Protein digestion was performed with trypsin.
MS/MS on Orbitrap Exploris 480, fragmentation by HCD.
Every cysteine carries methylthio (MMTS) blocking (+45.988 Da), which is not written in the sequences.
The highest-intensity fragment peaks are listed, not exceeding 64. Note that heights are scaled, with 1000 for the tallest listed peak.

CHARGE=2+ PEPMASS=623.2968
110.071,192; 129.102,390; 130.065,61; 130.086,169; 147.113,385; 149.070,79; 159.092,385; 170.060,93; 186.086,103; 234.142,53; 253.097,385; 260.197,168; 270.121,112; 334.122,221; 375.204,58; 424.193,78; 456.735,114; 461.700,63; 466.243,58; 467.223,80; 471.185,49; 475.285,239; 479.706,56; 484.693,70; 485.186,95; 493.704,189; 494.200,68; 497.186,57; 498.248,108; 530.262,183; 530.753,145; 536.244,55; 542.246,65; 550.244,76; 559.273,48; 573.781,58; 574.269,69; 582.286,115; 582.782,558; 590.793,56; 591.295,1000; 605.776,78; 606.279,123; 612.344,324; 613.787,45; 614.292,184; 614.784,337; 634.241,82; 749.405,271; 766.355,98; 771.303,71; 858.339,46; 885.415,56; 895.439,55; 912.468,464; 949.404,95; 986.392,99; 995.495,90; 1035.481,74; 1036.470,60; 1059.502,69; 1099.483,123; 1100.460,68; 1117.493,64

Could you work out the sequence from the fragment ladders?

For the precursor at m/z 623.2968 in charge state 2+, the neutral mass is 1244.579 Da.

y series read C-terminus first; origin at water plus a proton (19.018):
y1 147.113: +128.095 = K
y2 260.197: +113.084 = L/I
y4 475.285: +215.088 = possibly N + T, or Q + S (order not shown)
y5 612.344: +137.059 = H
y6 749.405: +137.061 = H
y7 912.468: +163.063 = Y
y8 1059.502: +147.034 = M(+15.99)
From the end of the y ladder to the whole peptide (MH+): 186.08 = W

We read the b series from the N-terminus, starting from a proton (1.007):
b2 334.122: +333.115 = possibly M(+15.99) + W (order not shown)
b3 497.186: +163.064 = Y
b4 634.241: +137.055 = H
b5 771.303: +137.062 = H
b6 858.339: +87.036 = S
b7 986.392: +128.053 = Q
b8 1099.483: +113.091 = L/I
Mass difference, last b ion to MH+ minus H2O: 128.09 = K

The peptide that matches is WM[+15.9949]YHHSQLK, with a calculated mass of 1244.576 Da. The steps do not tell L from I, so the letters chosen there are not shown by the ladders.

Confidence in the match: 0.99
Fragment matches:
y1 147.113
y2 260.197
y4 475.285
y5 612.344
y6 749.405
y6++ 375.204
y7 912.468
y7++ 456.735
y8 1059.502
y8++ 530.262
b2 334.122
b3 497.186
b4 634.241
b5 771.303
b6 858.339
b7 986.392
b7++ 493.704
b8 1099.483
b8++ 550.244
y1-H2O 129.102
y1-NH3 130.086
y7-NH3 895.439
b2-CH4SO 270.121
b7-H2O++ 484.693
b7-NH3++ 485.186
b8-CH4SO 1035.481
p-CH4SO++ 591.295
p-H2O++ 614.292
p-NH3++ 614.784
int HSQL 466.243
imm H 110.071
imm W 159.092